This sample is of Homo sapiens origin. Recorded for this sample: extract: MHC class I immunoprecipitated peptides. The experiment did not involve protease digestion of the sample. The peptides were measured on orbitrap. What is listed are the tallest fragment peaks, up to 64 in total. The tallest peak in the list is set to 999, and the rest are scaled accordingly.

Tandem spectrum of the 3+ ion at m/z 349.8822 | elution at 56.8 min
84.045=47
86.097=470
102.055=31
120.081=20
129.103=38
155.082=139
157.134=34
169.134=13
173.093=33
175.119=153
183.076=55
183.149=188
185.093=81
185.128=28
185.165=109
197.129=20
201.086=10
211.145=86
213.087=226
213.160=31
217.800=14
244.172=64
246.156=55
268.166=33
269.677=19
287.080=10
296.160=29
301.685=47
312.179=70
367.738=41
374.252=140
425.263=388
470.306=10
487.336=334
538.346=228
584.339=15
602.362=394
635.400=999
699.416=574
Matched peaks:
175.119 → y1
312.179 → y2
425.263 → y3
538.346 → y4
269.677 → y4^2
635.400 → y5
367.738 → y6^2
201.086 → b2
183.076 → b2-18
296.160 → b3-18
102.055 → a1
173.093 → a2
157.134 → internal AI-28
169.134 → internal VP-28
183.149 → internal PI-28
185.128 → internal AI
185.165 → internal IV-28
197.129 → internal VP
211.145 → internal PI
213.160 → internal IV
84.045 → Imm-E-18
86.097 → Imm-L/I
What it could be:
1. EAIVPIIHR	0.99
Modifications: none
Molecular formula: C48H82N14O12
Monoisotopic mass: 1046.6237 Da
Precursor mass error: +1.1 ppm
Share of listed intensity explained: 58%
Backbone bonds with an ion: 7 of 8
Source protein: Mitogen-activated protein kinase kinase kinase 9 (MAP3K9, P80192)
Residues: 259-267
Protein's organism: Homo sapiens
Neutral mass: 1046.625 Da
Order not fixed by the main ion series: E1-A2